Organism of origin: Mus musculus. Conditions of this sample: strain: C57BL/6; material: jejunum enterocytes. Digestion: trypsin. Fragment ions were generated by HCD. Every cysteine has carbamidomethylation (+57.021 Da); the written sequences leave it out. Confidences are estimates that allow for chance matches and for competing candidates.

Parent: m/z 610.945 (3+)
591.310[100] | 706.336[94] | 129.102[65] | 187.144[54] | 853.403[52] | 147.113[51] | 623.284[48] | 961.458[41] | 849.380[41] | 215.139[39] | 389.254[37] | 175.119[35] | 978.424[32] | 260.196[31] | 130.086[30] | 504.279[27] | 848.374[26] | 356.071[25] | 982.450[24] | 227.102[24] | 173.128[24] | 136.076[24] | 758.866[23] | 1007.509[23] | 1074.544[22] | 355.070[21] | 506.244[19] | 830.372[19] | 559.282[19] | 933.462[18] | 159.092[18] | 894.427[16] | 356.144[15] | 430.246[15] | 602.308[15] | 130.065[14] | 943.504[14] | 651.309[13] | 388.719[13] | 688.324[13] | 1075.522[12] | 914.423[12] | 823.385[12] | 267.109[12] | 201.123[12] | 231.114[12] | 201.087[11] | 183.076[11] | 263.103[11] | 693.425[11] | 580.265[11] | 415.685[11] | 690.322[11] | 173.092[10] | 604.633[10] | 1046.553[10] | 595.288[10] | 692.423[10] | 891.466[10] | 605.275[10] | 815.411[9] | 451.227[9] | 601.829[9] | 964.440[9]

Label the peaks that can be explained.
y1 = 175.12, y3 = 389.25, y4 = 504.28, y5 = 591.31, y6 = 706.34, y7 = 853.40, y8 = 982.45, b5 = 623.28, b7 = 849.38, b8 = 978.42, y6-H2O = 688.32, y8-H2O = 964.44, b4-CH4SO = 430.25, b8-CH4SO = 914.42, a5 = 595.29, parent-NH3+++ = 605.28, internal-EPE = 356.14

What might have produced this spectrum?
{"KFAM[Oxidation]EPEEFDSDTLR": "99%"}